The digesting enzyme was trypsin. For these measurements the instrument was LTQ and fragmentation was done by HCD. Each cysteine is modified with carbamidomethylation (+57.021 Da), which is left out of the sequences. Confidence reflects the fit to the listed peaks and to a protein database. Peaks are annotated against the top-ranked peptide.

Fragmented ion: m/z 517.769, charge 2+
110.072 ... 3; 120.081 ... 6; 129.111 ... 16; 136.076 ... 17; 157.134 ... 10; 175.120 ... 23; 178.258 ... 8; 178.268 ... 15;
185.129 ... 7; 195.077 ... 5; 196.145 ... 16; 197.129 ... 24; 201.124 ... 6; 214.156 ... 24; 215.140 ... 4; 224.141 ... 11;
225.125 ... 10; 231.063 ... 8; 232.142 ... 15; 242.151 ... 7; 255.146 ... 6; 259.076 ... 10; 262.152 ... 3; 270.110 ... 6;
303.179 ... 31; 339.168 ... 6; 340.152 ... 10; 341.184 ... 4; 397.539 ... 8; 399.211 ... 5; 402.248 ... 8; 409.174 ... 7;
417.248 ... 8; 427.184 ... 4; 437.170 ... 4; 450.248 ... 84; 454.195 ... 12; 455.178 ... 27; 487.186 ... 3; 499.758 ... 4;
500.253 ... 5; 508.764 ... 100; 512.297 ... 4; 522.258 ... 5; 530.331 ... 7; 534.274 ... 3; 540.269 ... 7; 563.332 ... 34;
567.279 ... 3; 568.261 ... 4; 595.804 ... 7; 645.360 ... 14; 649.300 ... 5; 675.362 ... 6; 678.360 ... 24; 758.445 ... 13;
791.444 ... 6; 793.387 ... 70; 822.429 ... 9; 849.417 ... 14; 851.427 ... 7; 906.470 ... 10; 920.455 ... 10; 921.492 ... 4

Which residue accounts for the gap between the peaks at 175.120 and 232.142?
They sit 57.022 apart, and that matches glycine (G) (residue mass 57.021).

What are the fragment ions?
175.120 [y1+ +R], 232.142 [y2+ +G], 303.179 [y3+ +A], 450.248 [y4+ +F], 563.332 [y5+ +I], 678.360 [y6+ +D], 793.387 [y7+ +D], 906.470 [y8+ +L], 242.151 [b2+ +QL], 224.141 [b2-H2O+], 225.125 [b2-NH3+], 339.168 [b3-H2O+], 340.152 [b3-NH3+], 454.195 [b4-H2O+], 455.178 [b4-NH3+], 567.279 [b5-H2O+], 568.261 [b5-NH3+], 214.156 [a2+], 508.764 [precursor-H2O++], 231.063 [internal DD], 120.081 [F immonium]

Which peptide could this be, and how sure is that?
QLDDIFAGR (high, 99%)

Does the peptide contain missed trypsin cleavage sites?
No.

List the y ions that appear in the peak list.
y1, y2, y3, y4, y5, y6, y7 and y8.